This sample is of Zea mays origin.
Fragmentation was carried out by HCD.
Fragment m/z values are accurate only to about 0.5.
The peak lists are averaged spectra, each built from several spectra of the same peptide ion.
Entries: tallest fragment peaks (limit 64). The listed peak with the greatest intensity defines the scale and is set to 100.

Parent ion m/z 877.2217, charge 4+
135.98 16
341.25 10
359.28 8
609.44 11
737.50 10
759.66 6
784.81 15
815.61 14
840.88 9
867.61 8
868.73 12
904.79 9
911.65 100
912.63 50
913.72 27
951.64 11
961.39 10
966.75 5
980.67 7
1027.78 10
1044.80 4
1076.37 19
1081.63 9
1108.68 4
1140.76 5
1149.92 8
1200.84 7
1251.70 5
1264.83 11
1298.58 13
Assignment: ASTVLHGAEIGATTDYTHLLVGGTTKPPTSLQIR, 90%
Formula: C154H253N43O50
Cleavages seen: 8 of 33
Peak annotations:
- y8, 911.65
- y10, 1140.76
- y15^2+, 784.81
- y21^2+, 1149.92
- y28^3+, 966.75
- b4, 359.28
- b6, 609.44
- b8, 737.50
- b21^2+, 1076.37
- b26^2+, 1298.58
- b4-H2O, 341.25
- b18-H2O^2+, 904.79
- y8 M+1, 912.63